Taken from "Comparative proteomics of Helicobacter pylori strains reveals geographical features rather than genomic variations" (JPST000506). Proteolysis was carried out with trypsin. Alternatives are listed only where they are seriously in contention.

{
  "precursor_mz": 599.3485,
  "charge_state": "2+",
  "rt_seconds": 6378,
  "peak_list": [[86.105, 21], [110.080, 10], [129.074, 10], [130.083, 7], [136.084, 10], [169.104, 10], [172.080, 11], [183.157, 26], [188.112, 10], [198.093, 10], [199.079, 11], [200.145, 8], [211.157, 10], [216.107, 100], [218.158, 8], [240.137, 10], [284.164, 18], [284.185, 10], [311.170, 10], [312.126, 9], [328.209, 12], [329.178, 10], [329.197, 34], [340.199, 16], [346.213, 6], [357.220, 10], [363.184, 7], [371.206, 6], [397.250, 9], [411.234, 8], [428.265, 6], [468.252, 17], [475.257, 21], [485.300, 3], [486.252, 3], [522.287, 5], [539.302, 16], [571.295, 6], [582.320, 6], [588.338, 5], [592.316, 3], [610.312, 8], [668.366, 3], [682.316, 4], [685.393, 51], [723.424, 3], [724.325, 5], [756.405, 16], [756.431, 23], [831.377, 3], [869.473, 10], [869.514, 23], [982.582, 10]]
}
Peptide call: TNIIAPIEQAK - 99%
Elemental formula: C53H92N14O17; Share of listed intensity explained: 26%; Bond coverage: 7 of 10
Ion assignments: b3-H2O (311.170), b3 (329.178), y3 (346.213), internal PIEQ (468.252), y4 (475.257), y5 (588.338), y6-NH3 (668.366), y6 (685.393), y7 (756.431), y8 (869.514), y9 (982.582)